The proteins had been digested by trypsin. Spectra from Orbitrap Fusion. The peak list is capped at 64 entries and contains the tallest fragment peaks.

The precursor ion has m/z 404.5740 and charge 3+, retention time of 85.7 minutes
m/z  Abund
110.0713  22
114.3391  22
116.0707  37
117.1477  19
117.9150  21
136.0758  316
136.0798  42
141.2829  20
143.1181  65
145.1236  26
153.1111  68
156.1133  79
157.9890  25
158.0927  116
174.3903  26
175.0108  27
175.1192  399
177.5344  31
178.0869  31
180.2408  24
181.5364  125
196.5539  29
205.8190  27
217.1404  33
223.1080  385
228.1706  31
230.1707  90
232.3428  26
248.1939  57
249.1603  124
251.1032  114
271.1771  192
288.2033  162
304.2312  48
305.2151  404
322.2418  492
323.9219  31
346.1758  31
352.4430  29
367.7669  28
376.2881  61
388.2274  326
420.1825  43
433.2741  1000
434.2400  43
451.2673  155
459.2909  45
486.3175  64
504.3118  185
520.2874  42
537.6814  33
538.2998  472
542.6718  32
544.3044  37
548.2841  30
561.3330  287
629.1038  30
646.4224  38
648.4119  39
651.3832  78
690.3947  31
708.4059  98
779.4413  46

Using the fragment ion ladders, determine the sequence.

For precursor m/z 404.5740 and charge 3+: neutral mass 1210.700 Da.

y ladder from the C-terminus, baseline water + proton = 19.018:
y1 175.1192: +156.1014 = R
y2 288.2033: +113.0841 = L/I
y3 451.2673: +163.0640 = Y
y4 538.2998: +87.0325 = S
y5 651.3832: +113.0834 = L/I
y6 708.4059: +57.0227 = G
y7 779.4413: +71.0354 = A
Going from the last y ion to the whole peptide (MH+): 432.27 = Q with the terminal +304.21

The b series is read from the N-terminus and starts from a proton (1.007):
b1 433.2741: +432.2668 = Q with the terminal +304.21
b2 504.3118: +71.0377 = A
b3 561.3330: +57.0212 = G

Match = [TMTpro]-QAGLSYIR, mass (calc.) = 1210.699 Da. The steps do not tell L from I, so the letters chosen there are not shown by the ladders.

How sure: 99%
Identified fragments: 433.2741 b1, 538.2998 y4, 305.2151 cleaved tag, 175.1192 y1, 223.1080 internal SY-CO, 136.0758 immonium Y, 561.3330 b3, 271.1771 y2-NH3, 504.3118 b2, 288.2033 y2, 451.2673 y3, 158.0927 y1-NH3, 251.1032 internal SY, 708.4059 y6, 651.3832 y5, 779.4413 y7, 434.2400 y3-NH3, 520.2874 y4-H2O, 544.3044 b3-NH3, 690.3947 y6-H2O